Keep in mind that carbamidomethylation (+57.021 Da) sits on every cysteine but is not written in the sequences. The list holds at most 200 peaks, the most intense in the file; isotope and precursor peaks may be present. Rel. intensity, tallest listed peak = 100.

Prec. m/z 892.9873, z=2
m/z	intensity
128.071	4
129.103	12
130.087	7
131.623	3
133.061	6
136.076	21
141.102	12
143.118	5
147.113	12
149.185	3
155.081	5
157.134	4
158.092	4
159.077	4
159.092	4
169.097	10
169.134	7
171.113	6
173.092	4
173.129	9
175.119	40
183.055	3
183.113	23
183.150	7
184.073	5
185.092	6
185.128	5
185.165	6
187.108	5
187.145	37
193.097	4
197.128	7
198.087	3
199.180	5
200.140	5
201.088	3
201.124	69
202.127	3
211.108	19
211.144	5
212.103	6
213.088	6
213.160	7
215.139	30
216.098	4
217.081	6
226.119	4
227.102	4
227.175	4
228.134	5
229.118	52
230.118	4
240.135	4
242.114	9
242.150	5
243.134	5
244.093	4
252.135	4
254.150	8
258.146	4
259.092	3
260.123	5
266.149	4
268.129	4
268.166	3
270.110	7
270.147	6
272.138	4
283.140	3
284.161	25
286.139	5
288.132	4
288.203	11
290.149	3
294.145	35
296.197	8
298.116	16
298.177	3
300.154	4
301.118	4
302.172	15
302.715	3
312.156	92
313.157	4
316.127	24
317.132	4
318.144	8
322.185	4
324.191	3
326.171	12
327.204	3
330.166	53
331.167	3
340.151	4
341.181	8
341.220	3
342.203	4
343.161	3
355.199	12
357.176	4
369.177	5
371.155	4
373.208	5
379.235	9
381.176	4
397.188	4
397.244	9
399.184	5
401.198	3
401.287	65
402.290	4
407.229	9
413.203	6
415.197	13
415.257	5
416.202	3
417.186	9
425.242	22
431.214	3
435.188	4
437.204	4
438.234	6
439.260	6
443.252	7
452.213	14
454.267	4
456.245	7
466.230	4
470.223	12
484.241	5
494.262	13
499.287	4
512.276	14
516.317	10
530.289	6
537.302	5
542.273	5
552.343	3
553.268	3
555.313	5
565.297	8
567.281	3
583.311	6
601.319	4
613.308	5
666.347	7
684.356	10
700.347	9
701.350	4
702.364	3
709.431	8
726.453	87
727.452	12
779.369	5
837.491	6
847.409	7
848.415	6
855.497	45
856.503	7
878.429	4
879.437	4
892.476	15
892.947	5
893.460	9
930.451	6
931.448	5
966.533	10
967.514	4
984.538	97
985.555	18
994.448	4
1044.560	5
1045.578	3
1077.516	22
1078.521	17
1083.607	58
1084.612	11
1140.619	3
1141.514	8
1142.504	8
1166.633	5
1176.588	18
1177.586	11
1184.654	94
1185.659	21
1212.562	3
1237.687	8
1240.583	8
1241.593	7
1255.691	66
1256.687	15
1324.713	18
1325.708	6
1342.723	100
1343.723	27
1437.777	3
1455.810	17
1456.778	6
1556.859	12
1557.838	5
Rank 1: EVTLSATVEEPLDLLR [very strong]
Chemical formula: C78H133N19O28
Precursor mass error: +1.8 ppm
Matched intensity: 60%
Backbone bonds with an ion: 13 of 15
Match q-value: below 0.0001
Source protein: U6 snRNA-associated Sm-like protein LSm3 (lsm-3, Q9U1W8)
Protein positions: 7-22
Stretches of unproven order: E1-V2, P11-L12
Peak assignments: y1 +R = 175.12; y2 +L = 288.20; y3 +L = 401.29; y4 +D = 516.32; y6 +PL = 726.45; y7 +E = 855.50; y8 +E = 984.54; y9 +V = 1083.61; y10 +T = 1184.65; y11 +A = 1255.69; y12 +S = 1342.72; y13 +L = 1455.81; y14 +T = 1556.86; b2 +EV = 229.12; b3 +T = 330.17; b4 +L = 443.25; b5 +S = 530.29; b6 +A = 601.32; b7 +T = 702.36; y1-17 = 158.09; y4-17 = 499.29; y6-17 = 709.43; y7-18 = 837.49; y8-18 = 966.53; y8-17 = 967.51; y11-18 = 1237.69; y12-18 = 1324.71; b2-18 = 211.11; b3-18 = 312.16; b4-18 = 425.24; b5-18 = 512.28; b6-18 = 583.31; b7-18 = 684.36; a2 = 201.12; a3 = 302.17; a4 = 415.26; int AT-18 = 155.08; int SA = 159.08; int AT = 173.09; int PL-28 = 183.15; int TL-28 = 187.15; int TL-18 = 197.13; int LL-28 = 199.18; int PL = 211.14; int TL = 215.14; int EP = 227.10; int LL = 227.18; int SAT-18 = 242.11; int EE = 259.09; int SAT = 260.12; int PLD = 326.17; int LDL = 342.20; int TLSA = 373.21; int PLDLL = 552.34; a2 iso1 = 202.13; b3-18 iso1 = 313.16; b3 iso1 = 331.17; y3 iso1 = 402.29; y6 iso1 = 727.45; y7 iso1 = 856.50; y9 iso1 = 1084.61; y10 iso1 = 1185.66; y11 iso1 = 1256.69; y12-18 iso1 = 1325.71; y12 iso1 = 1343.72

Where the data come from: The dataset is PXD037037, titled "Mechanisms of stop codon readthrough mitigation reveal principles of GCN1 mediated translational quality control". The study covers Caenorhabditis elegans and Homo sapiens. The protease used was trypsin. The fragmentation method was HCD, and the measurements were made on Q Exactive HF.